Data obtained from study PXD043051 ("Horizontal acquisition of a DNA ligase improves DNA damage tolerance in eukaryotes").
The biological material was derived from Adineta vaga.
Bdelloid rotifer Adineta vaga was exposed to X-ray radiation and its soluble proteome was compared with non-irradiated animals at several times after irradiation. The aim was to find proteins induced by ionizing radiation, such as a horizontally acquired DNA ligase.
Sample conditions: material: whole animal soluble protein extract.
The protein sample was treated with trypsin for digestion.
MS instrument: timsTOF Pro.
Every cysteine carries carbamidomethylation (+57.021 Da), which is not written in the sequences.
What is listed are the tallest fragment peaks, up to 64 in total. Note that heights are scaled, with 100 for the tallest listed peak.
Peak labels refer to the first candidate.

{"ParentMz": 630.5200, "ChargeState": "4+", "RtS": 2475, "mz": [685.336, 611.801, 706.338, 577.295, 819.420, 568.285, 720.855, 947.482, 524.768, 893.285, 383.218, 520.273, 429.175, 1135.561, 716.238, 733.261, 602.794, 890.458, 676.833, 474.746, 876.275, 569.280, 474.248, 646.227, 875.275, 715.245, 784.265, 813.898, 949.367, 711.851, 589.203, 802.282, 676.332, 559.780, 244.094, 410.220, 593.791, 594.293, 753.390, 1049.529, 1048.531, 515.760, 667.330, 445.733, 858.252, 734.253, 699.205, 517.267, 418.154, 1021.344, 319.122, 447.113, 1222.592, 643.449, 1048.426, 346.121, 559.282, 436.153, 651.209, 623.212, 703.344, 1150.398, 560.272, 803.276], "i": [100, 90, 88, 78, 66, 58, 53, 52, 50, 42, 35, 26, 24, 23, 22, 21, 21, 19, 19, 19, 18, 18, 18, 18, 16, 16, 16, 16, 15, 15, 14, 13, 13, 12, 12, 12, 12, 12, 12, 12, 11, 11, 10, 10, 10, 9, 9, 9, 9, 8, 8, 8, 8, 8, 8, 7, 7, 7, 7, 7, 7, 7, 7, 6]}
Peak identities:
  383.218 y3 +HAR
  520.273 y4 +H
  577.295 y5 +G
  706.338 y6 +E
  819.420 y7 +L
  410.220 y7(2+)
  890.458 y8 +A
  445.733 y8(2+)
  947.482 y9 +G
  474.248 y9(2+)
  1048.531 y10 +T
  524.768 y10(2+)
  1135.561 y11 +S
  568.285 y11(2+)
  1222.592 y12 +S
  611.801 y12(2+)
  685.336 y13(2+) +F
  720.855 y14(2+) +A
  813.898 y15(2+) +W
  244.094 b2 +DQ
  429.175 b4 +GQ
  589.203 b5 +C
  646.227 b6 +G
  733.261 b7 +S
  893.285 b8 +C
  1150.398 b10 +WA
  560.272 y5-17
  515.760 y10-18(2+)
  559.282 y11-18(2+)
  559.780 y11-17(2+)
  602.794 y12-18(2+)
  676.332 y13-18(2+)
  676.833 y13-17(2+)
  711.851 y14-18(2+)
  715.245 b7-18
  716.238 b7-17
  875.275 b8-18
  876.275 b8-17
  346.121 internal GQC
  418.154 internal CWA
  474.746 y9(2+) 13C
  1049.529 y10 13C
Peptide call: DQGQCGSCWAFSSTGALEGHHAR (0.99)
Formula: C103H151N35O36S2
Calculated mass: 2518.0502 Da
Precursor mass error: +0.3 ppm
Matched intensity: 84%
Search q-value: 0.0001
Measured neutral mass: 2518.051 Da
Residues whose order the peaks leave open: D1-Q2, G3-Q4, H21-R23